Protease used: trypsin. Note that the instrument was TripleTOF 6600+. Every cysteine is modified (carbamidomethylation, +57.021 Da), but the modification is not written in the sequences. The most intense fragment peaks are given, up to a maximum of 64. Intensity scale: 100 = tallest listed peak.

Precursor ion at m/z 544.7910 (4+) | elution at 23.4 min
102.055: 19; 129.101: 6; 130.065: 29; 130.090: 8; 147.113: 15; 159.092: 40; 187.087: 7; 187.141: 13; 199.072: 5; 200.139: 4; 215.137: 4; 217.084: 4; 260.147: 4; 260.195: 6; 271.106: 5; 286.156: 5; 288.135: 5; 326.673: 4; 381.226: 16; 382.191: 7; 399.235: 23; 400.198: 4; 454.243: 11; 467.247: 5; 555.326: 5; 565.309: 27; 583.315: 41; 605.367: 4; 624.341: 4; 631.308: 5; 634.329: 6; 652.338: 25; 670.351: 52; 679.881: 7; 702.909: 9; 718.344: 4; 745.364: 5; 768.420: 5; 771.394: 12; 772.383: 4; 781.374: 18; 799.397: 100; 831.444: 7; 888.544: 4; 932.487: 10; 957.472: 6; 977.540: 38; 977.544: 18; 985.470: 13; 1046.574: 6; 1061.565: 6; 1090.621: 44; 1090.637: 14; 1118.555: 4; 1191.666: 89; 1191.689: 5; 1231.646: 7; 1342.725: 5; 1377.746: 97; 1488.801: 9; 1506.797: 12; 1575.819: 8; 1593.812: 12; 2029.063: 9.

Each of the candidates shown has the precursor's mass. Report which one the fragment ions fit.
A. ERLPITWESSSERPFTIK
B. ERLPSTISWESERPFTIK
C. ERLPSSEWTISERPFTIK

C = ERLPSSEWTISERPFTIK. Matching the b and y ions to the spectrum gives 6 for A, 8 for B and 16 for C.

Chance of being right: 0.98
Matched peaks: 102.055 = a1 | 129.101 = y1-18 | 147.113 = y1 | 159.092 = imm W | 215.137 = int(TI) | 260.195 = y2 | 286.156 = b2 | 288.135 = int(WT) | 326.673 = b6-18^2 | 381.226 = b3-18 | 399.235 = b3 | 400.198 = b7^2 | 555.326 = a5 | 565.309 = b5-18 | 583.315 = b5 | 605.367 = y5 | 652.338 = b6-18 | 670.351 = b6 | 771.394 = a7 | 781.374 = b7-18 | 799.397 = b7 | 957.472 = a8 | 977.540 = y8 | 985.470 = b8 | 1090.621 = y9 | 1191.666 = y10 | 1377.746 = y11 | 1488.801 = y12-18 | 1506.797 = y12 | 1575.819 = y13-18 | 1593.812 = y13 | 2029.063 = y17-18